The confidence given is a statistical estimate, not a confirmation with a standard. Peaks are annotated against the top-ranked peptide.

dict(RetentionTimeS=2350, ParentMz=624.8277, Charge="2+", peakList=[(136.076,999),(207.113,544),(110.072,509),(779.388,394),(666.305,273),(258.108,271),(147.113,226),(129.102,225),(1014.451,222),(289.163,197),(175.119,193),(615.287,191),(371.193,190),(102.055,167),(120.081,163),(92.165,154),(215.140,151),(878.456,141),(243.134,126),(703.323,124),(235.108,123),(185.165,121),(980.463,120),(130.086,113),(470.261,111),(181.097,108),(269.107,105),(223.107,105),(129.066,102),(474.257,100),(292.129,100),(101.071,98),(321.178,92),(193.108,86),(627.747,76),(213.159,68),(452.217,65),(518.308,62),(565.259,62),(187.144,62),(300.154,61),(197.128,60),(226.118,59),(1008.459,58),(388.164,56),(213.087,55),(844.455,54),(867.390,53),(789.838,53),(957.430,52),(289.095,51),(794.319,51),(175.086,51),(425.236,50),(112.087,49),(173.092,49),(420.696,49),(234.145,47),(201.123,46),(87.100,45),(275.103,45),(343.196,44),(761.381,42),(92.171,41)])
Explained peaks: y1 +R (175.119), y5 (565.259), y6 +T (666.305), y7 +L (779.388), y8 +V (878.456), b2 +AG (129.066), b3 +E (258.108), b4 +L (371.193), b5 +V (470.261), y7-18 (761.381), a2 (101.071), a4 (343.196), internal GEL (300.154), Imm-E (102.055), Imm-R-17 (112.087)
Candidate: AGELVLTSESSR, probability 0.99
Elemental formula: C51H89N15O21; Theoretical neutral mass: 1247.6357 Da; Protein match: Large ribosomal subunit protein mL62 (Mrpl58, Q8R035); Measured neutral mass: 1247.641 Da

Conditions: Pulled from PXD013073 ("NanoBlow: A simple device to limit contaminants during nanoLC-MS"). The origin of the sample is Mus musculus. The study tests a simple gas-curtain device (NanoBlow) that keeps contaminant ions out of the mass spectrometer inlet during nanoLC-MS. A mouse brain tryptic digest was injected repeatedly at two peptide loads to follow contaminant build-up and peptide identifications over many injections. The sample: material: brain tryptic digest; dose: 100 ng peptide injected. Cleaved with trypsin. Data were collected with HCD fragmentation on Q Exactive.